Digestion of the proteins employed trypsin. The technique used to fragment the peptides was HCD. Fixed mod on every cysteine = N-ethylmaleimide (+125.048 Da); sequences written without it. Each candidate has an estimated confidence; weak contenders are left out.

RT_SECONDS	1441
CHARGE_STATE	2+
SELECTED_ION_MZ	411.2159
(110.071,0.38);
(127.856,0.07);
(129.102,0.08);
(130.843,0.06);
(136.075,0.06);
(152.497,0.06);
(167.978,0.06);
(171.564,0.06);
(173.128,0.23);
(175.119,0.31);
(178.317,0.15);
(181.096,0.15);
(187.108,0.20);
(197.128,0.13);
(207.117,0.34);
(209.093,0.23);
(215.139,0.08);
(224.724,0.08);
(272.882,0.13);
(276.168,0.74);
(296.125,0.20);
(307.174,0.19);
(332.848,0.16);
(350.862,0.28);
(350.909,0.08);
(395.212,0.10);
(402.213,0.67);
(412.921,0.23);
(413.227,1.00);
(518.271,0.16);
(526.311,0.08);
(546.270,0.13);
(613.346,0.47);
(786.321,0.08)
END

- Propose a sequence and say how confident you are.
  1. [Gln->pyro-Glu]-QPSLHTR (0.99)

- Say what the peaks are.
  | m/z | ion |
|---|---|
| 175.119 | y1+ |
| 276.168 | y2+ |
| 413.227 | y3+ |
| 526.311 | y4+ |
| 613.346 | y5+ |
| 307.174 | y5++ |
| 209.093 | b2+ |
| 296.125 | b3+ |
| 546.270 | b5+ |
| 395.212 | y3-H2O+ |
| 181.096 | a2+ |
| 518.271 | a5+ |
| 402.213 | parent-H2O++ |
| 110.071 | immonium H |

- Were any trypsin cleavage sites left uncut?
  There are none.

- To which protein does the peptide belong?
  Voltage-dependent ion-selective channel (Rt10032_c13g4990, A0A511KKS7, Rhodotorula toruloides), residues 135 to 141 (shared; other genes: 2).

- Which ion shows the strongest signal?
  Ion y3+ is the peak at m/z 413.227: the last 3 residues (HTR), charge 1+.